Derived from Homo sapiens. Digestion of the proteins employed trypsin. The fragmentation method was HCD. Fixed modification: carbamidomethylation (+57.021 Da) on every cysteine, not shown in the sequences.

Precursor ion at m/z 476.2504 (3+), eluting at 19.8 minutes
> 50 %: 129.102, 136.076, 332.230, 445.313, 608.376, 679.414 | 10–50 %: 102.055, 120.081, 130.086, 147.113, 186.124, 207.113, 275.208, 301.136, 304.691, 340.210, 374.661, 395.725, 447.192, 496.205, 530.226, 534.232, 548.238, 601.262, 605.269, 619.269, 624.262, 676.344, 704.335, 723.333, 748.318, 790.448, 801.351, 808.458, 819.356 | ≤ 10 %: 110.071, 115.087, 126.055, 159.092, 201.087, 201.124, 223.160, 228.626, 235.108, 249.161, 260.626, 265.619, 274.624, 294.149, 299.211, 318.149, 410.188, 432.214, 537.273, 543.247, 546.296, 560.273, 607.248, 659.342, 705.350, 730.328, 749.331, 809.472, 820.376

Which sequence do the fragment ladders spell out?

For precursor m/z 476.2504 and charge 3+: neutral mass 1425.729 Da.

We read the y series from the C-terminus, starting from water plus a proton (19.018):
y1 147.113: +128.095 = K
y2 275.208: +128.095 = K
y3 332.230: +57.022 = G
y4 445.313: +113.083 = L/I
y5 608.376: +163.063 = Y
y6 679.414: +71.038 = A
y7 808.458: +129.044 = E
The gap from the last y ion to the whole peptide (MH+) is 618.28, which corresponds to a stretch of undetermined residues

Series: b; read from: N-terminus; start: a proton (1.007):
b 318.149: +317.142 = a stretch of undetermined residues
b 447.192: +129.043 = E
b 548.238: +101.046 = T
b 748.318: +200.080 = a gap consistent with A + E
b 819.356: +71.038 = A

b 548.238 plus y 808.458 differs from the neutral mass plus two protons by 71.05 = A

What the steps support is {317.142}ETAEAYLGKK; they leave the rest open. Read L as L or I.

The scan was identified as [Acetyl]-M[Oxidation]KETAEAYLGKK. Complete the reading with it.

[Acetyl]-M[Oxidation]K accounts for the 317.142 gap (calc. 317.141).
Its calculated mass is 1425.717 Da, and the precursor gives 1425.729.

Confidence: 0.90
Assigned peaks:
m/z 136.076: immonium Y
m/z 445.313: y4
m/z 679.414: y6
m/z 332.230: y3
m/z 608.376: y5
m/z 129.102: y1-H2O
m/z 102.055: immonium E
m/z 186.124: int GK
m/z 808.458: y7
m/z 748.318: b6
m/z 147.113: y1
m/z 304.691: y5++
m/z 819.356: b7
m/z 548.238: b4
m/z 340.210: y6++
m/z 530.226: b4-H2O
m/z 207.113: int AY-CO
m/z 601.262: b5-H2O
m/z 395.725: y7-H2O++
m/z 275.208: y2
m/z 790.448: y7-H2O
m/z 447.192: b3
m/z 374.661: b6++
m/z 801.351: b7-H2O
m/z 301.136: b5-H2O++
m/z 130.086: y1-NH3
m/z 201.087: int AE
m/z 318.149: b2
m/z 235.108: int AY
m/z 223.160: y4++
m/z 299.211: int LGK
m/z 546.296: y10-H2O++
m/z 274.624: b4++
m/z 265.619: b4-H2O++